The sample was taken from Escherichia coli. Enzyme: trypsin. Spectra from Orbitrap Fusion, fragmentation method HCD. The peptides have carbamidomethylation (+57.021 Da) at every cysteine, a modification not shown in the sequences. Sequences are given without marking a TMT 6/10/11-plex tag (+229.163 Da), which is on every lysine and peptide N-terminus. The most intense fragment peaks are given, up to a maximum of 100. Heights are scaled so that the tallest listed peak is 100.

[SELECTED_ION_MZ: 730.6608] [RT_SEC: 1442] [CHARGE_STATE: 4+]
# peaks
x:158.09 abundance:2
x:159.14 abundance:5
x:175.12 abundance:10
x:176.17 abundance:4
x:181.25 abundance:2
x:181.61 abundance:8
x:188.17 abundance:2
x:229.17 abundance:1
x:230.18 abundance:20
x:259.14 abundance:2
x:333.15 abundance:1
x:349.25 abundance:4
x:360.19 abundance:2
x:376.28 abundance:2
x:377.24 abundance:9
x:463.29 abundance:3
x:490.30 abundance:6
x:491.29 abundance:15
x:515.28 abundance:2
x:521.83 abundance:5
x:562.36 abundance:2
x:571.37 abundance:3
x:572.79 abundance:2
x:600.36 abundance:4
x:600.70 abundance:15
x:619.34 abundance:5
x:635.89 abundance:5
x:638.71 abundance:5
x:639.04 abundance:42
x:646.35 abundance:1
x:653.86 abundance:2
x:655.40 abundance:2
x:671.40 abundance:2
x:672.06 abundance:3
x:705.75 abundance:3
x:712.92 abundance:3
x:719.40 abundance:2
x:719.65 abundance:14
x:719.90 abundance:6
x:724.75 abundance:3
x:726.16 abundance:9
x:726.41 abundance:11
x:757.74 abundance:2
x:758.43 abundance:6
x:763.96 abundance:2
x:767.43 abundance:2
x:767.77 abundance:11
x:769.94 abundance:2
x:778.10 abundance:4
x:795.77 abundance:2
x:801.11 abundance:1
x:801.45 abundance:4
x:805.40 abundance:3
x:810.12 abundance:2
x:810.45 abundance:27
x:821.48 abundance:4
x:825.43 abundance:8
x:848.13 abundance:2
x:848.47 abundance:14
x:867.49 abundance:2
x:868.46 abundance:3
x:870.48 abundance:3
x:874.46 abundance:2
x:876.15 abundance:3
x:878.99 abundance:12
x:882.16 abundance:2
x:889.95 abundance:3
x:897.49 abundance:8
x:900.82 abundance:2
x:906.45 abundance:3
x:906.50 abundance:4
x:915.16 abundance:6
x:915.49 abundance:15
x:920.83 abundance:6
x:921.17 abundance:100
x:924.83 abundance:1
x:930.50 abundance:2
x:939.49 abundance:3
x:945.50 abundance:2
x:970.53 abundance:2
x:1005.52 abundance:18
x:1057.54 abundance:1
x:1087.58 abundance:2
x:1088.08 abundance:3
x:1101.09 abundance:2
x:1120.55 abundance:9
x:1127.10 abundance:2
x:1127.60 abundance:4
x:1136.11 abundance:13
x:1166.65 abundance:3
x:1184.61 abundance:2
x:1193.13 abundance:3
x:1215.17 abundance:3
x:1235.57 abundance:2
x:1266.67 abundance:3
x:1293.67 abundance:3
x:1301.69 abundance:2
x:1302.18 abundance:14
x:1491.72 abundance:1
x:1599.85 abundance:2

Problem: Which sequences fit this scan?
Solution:
- FNPPKVEGKDDVTGEELTTR (confidence 99%)

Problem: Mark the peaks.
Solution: 175.12 (y1), 490.30 (y4), 619.34 (y5), 805.40 (y7), 906.45 (y8), 1005.52 (y9), 1120.55 (y10), 1235.57 (y11), 825.43 (y13 2+), 889.95 (y14 2+), 939.49 (y15 2+), 1166.65 (y17 2+), 778.10 (y17 3+), 1215.17 (y18 2+), 810.45 (y18 3+), 377.24 (b1), 491.29 (b2), 521.83 (b5 2+), 571.37 (b6 2+), 635.89 (b7 2+), 562.36 (b9 3+), 600.70 (b10 3+), 639.04 (b11 3+), 672.06 (b12 3+), 705.75 (b13 3+), 724.75 (b14 3+), 767.77 (b15 3+), 848.47 (b17 3+), 882.16 (b18 3+), 158.09 (y1-NH3), 259.14 (y2-NH3), 360.19 (y3-NH3), 930.50 (y15-H2O 2+), 349.25 (a1), 463.29 (a2), 726.16 (parent-H2O 4+), 726.41 (parent-NH3 4+)

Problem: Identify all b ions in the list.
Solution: b1, b2, b5, b6, b7, b9, b10, b11, b12, b13, b14, b15, b17 and b18.

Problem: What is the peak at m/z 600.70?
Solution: Identity of m/z 600.70: b10 3+ - the first 10 residues (FNPPKVEGKD), charge 3+.